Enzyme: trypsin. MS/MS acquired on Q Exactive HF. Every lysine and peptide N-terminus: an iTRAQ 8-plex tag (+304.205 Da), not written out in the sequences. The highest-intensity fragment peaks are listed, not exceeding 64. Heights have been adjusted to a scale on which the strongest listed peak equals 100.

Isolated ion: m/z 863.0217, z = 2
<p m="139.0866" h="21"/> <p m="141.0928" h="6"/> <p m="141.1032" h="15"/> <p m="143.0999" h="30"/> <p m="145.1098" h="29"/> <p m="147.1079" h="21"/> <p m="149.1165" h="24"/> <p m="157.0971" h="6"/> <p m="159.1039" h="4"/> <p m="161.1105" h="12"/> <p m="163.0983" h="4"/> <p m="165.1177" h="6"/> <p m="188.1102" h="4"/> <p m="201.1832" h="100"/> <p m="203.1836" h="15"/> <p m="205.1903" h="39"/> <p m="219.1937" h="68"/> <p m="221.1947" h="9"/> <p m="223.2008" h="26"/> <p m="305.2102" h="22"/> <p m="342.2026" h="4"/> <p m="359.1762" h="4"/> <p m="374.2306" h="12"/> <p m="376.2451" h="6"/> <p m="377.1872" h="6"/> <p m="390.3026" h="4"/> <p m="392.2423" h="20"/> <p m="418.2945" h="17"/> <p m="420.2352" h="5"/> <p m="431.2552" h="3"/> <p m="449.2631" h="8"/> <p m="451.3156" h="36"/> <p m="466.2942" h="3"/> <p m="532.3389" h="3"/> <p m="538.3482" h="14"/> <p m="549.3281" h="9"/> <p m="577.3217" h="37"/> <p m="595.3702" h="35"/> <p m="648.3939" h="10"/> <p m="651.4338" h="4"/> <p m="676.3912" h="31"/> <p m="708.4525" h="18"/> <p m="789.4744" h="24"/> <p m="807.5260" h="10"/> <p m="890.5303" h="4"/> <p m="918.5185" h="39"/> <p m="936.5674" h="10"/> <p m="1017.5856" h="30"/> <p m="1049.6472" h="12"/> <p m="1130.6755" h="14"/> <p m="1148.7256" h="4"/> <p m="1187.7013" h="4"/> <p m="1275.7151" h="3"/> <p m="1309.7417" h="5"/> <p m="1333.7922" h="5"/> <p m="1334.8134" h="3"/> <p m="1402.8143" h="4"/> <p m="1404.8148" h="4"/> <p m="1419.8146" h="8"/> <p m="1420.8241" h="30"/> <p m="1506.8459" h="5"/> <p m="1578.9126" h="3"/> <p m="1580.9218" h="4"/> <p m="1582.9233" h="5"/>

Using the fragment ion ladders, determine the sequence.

Converting the precursor at m/z 863.0217 (2+) to neutral mass gives 1724.029 Da.

Starting from water plus a proton (19.018), the y series reads from the C-terminus:
y1 451.3156: +432.2978 = K(+304.21)
y2 538.3482: +87.0326 = S
y3 595.3702: +57.0220 = G
y4 708.4525: +113.0823 = L/I
y5 807.5260: +99.0735 = V
y6 936.5674: +129.0414 = E
y7 1049.6472: +113.0798 = L/I
y8 1148.7256: +99.0784 = V
y10 1333.7922: +185.0666 = a gap consistent with A + N, or G + Q
Final y -> MH+: 391.24 = S with the terminal +304.21

b ions, from the N-terminus, starting at a proton (1.007):
b1 392.2423: +391.2350 = S with the terminal +304.21
b2 449.2631: +57.0208 = G
b3 577.3217: +128.0586 = Q
b4 676.3912: +99.0695 = V
b5 789.4744: +113.0832 = L/I
b6 918.5185: +129.0441 = E
b7 1017.5856: +99.0671 = V
b8 1130.6755: +113.0899 = L/I
b9 1187.7013: +57.0258 = G
Delta mass, final b ion to full peptide (MH+ minus water): 519.32 = a gap consistent with K(+304.21) + S

For the matched peptide, SGQVLEVIGSK, the calculated mass is 1724.029 Da. The masses do not tell L from I, so that choice is not read from the ladders.

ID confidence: very high, 99%
Explained peaks:
305.2102 → cleaved tag
342.2026 → internal VLE
392.2423 → b(1)
431.2552 → b(2)-H2O
449.2631 → b(2)
451.3156 → y(1)
538.3482 → y(2)
549.3281 → a(3)
577.3217 → b(3)
595.3702 → y(3)
648.3939 → a(4)
676.3912 → b(4)
708.4525 → y(4)
789.4744 → b(5)
807.5260 → y(5)
918.5185 → b(6)
936.5674 → y(6)
1017.5856 → b(7)
1049.6472 → y(7)
1130.6755 → b(8)
1148.7256 → y(8)
1187.7013 → b(9)
1333.7922 → y(10)